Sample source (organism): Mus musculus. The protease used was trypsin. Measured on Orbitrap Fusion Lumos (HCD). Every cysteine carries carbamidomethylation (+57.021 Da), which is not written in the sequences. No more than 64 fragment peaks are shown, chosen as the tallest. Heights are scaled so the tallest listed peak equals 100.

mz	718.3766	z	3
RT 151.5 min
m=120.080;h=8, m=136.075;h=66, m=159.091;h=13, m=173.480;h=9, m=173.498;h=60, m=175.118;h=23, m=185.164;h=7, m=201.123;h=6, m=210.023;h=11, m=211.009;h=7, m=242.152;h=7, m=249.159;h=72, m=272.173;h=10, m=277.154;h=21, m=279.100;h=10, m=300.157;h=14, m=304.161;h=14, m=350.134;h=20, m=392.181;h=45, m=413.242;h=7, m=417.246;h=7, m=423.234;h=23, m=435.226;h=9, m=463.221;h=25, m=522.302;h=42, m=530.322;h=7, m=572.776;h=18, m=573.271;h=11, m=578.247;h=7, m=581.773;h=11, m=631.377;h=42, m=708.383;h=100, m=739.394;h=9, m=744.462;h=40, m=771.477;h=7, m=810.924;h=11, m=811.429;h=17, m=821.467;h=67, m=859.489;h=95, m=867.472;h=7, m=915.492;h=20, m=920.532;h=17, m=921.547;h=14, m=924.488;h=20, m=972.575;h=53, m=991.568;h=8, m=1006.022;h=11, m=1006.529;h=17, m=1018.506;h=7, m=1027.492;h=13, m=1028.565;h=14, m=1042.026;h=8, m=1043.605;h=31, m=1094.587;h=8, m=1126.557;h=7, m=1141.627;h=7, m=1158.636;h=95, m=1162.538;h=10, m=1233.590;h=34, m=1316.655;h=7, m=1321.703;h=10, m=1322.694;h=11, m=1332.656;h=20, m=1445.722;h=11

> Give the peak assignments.
175.118 y(1), 423.234 y(3), 522.302 y(4), 708.383 y(5), 821.467 y(6), 920.532 y(7), 991.568 y(8), 810.924 y(14)++, 867.472 y(15)++, 924.488 y(16)++, 1006.022 y(17)++, 1018.506 b(9), 1162.538 b(11), 581.773 b(11)++, 1233.590 b(12), 1332.656 b(13), 1445.722 b(14), 915.492 y(16)-H2O++, 572.776 b(11)-H2O++, 573.271 b(11)-NH3++, 120.080 F immonium, 136.075 Y immonium, 159.091 W immonium, 811.429 y(14)++ 13C, 1006.529 y(17)++ 13C

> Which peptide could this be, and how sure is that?
AAYNLVRDDGSAVIWVTFR, probability 99%
Likely interfering peptide: IYDALDITLIER (2+), giving 277.154 b(2), 304.161 y(2), 392.181 b(3), 417.246 y(3), 463.221 b(4), 631.377 y(5), 744.462 y(6), 859.489 y(7), 972.575 y(8), 1043.605 y(9), 1158.636 y(10), 1321.703 y(11)